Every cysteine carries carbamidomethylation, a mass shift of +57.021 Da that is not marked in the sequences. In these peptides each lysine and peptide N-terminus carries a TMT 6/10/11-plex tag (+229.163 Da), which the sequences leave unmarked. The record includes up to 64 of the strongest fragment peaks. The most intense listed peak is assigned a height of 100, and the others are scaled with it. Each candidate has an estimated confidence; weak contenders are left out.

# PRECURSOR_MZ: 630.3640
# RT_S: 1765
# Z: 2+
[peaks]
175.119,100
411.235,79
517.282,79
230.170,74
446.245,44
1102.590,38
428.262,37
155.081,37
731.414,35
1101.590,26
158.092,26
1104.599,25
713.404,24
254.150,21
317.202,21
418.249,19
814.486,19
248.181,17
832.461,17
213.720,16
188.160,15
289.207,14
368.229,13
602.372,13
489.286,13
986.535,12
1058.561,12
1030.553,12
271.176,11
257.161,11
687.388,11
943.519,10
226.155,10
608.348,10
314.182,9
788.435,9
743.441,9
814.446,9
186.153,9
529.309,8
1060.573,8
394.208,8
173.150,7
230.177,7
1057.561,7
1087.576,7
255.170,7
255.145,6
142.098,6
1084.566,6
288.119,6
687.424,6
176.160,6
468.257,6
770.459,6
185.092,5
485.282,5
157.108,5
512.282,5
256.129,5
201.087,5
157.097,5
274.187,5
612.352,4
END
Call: SEAITTPGVR
Confidence: near certain
Modifications: only the fixed ones | Theoretical neutral mass: 1258.7084 Da | Precursor error: +4.0 ppm | Intensity explained: 68% | Bond coverage: 7 of 9 | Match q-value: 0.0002 | Protein match: E3 ubiquitin-protein ligase MYCBP2 (Mycbp2, Q7TPH6) | Measured neutral mass: 1258.713 Da
Fragment annotation: {"y1+": 175.119, "y4-NH3+": 411.235, "b3+": 517.282, "whole tag": 230.170, "b2+": 446.245, "y4+": 428.262, "int(PG)": 155.081, "b5+": 731.414, "y1-NH3+": 158.092, "b5-H2O+": 713.404, "int(PGV)": 254.150, "b1+": 317.202, "a2+": 418.249, "y8+": 814.486, "b6+": 832.461, "a1+": 289.207, "a3+": 489.286, "b8+": 986.535, "y2-NH3+": 257.161, "y9+": 943.519, "y3-NH3+": 314.182, "y7+": 743.441, "b6-H2O+": 814.446, "y5+": 529.309, "y1-H2O+": 157.108, "y5-NH3+": 512.282, "int(TPG)": 256.129, "int(EA)": 201.087, "int(GV)": 157.097, "y2+": 274.187, "b4-H2O+": 612.352}

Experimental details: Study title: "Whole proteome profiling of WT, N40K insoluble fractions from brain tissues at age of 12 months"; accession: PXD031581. In terms of species, the sample is from Mus musculus. Recorded for this sample: run type: fraction series; material: hippocampus; time: 12 months of age; extract: RIPA-insoluble fraction (8 M urea, 2% SDS); tmt mix: wild type and N40K transgenic; fraction: 33. Protein digestion was performed with trypsin. Spectra were acquired by HCD fragmentation; the instrument was Q Exactive HF.